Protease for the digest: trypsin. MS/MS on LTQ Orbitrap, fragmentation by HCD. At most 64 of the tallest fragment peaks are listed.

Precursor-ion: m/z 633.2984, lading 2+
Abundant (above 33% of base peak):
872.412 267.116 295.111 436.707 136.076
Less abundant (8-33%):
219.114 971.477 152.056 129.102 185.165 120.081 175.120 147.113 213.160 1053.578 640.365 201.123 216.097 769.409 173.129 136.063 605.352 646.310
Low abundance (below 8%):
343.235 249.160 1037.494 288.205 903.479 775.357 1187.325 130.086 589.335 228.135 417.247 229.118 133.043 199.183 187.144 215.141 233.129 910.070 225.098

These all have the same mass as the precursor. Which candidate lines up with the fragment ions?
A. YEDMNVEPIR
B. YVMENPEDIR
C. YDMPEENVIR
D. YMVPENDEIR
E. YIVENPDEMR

D; YMVPENDEIR. b and y ions matched to peaks: 2 for A, 4 for B, 2 for C, 9 for D and 1 for E.

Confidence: high
Interpreted peaks:
Imm-Y: 136.076
y1: 175.120
a2: 267.116
y2: 288.205
b2: 295.111
y3: 417.247
y7++: 436.707
y5: 646.310
y6: 775.357
y7: 872.412
y8: 971.477